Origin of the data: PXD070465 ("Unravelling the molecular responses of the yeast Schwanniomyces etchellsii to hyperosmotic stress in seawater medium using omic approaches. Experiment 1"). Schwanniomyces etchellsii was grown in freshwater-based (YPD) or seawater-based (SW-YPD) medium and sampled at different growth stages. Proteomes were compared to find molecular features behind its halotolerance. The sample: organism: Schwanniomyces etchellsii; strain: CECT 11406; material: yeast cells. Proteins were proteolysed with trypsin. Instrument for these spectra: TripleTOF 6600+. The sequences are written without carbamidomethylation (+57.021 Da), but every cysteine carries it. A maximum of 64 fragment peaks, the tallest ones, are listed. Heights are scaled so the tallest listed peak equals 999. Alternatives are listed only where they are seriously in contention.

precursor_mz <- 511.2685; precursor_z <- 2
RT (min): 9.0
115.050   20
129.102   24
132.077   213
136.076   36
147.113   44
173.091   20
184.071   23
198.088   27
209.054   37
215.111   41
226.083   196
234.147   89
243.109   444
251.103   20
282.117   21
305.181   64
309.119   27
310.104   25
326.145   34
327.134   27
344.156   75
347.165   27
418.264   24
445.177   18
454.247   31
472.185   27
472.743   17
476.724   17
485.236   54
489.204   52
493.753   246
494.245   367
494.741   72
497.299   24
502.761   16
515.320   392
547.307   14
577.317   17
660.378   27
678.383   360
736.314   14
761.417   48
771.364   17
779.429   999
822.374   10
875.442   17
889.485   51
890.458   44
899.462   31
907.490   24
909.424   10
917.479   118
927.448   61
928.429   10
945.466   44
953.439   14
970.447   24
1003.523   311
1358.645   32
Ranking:
* NQTYPLASK (very high, 99%)
Modifications: none; Elemental formula: C45H72N12O15; Matched intensity: 61%; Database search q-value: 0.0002
Assignments: y(1)-H2O = 129.102, Y immonium = 136.076, y(1) = 147.113, a(2) = 215.111, b(2)-NH3 = 226.083, y(2) = 234.147, b(2) = 243.109, y(3) = 305.181, b(3)-H2O = 326.145, b(3)-NH3 = 327.134, b(3) = 344.156, y(4) = 418.264, y(8)++ = 454.247, b(4)-H2O = 489.204, prec-NH3++ = 502.761, y(5) = 515.320, y(6)-H2O = 660.378, y(6) = 678.383, y(7)-H2O = 761.417, b(7)-NH3 = 771.364, y(7) = 779.429, y(8)-H2O = 889.485, y(8)-NH3 = 890.458, y(8) = 907.490